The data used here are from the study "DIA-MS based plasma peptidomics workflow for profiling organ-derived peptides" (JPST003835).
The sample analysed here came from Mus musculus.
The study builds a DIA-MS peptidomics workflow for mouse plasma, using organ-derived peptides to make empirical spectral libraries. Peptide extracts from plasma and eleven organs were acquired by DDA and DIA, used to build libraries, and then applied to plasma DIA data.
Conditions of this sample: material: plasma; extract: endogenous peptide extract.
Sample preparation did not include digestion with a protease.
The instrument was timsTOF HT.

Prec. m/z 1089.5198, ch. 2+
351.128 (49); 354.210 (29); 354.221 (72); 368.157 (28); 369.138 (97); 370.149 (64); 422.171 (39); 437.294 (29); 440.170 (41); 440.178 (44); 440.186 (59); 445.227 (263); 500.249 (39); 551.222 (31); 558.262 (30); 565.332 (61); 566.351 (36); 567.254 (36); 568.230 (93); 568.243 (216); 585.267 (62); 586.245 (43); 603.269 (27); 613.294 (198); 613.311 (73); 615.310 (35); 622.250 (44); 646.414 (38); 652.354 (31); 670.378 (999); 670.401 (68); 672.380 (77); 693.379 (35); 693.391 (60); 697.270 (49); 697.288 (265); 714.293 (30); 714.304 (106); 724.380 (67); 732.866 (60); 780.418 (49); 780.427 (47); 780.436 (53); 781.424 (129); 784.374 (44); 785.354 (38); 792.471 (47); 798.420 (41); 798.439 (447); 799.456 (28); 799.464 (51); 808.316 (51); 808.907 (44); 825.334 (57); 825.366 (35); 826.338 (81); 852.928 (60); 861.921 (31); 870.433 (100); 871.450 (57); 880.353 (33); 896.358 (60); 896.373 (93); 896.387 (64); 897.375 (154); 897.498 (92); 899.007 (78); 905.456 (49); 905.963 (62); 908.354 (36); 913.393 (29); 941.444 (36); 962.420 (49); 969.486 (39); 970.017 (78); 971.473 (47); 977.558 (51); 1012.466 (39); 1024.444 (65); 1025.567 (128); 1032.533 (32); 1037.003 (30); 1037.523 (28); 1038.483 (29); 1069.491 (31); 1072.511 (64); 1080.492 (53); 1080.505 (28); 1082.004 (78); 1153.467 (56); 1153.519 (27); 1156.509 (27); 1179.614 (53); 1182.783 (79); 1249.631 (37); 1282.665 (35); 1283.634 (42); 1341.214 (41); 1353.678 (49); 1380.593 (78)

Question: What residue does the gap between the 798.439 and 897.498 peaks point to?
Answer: Gap of 99.059 observed, consistent with residue mass 99.068 for valine (V).

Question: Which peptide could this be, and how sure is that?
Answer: [-17.0265]-QEQAQEQAQEQVQPKPLES
Assignment confidence: almost certain

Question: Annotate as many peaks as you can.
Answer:
b3-H2O: 351.128
internal QPK: 354.210
b3: 369.138
b4-H2O: 422.171
b4: 440.178
y4: 445.227
internal PKPLE: 565.332
b5: 568.230
y6-H2O: 652.354
y6: 670.378
b6: 697.270
y13-NH3²⁺: 732.866
y7-H2O: 780.427
y7-NH3: 781.424
y7: 798.439
b7-NH3: 808.316
b7: 825.334
b8: 896.373
y8: 897.498
y16²⁺: 905.456
y16²⁺+i: 905.963
y17²⁺: 969.486
b9: 1024.444
y9: 1025.567
b18²⁺: 1037.003
parent-H2O²⁺: 1080.505
b10: 1153.467
y11: 1282.665
y12: 1353.678
b12: 1380.593

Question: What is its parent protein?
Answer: Apolipoprotein A-IV (Apoa4, P06728), residues 377 to 395.

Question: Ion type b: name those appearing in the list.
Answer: b3, b4, b5, b6, b7, b8, b9, b10, b12 and b18.

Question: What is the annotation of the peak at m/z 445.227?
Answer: The ion at m/z 445.227 is y4, corresponding to the last 4 residues (PLES), charge 1+.

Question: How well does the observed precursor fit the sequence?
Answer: Since the calculated m/z is 1089.5191, the error works out to +0.6 ppm.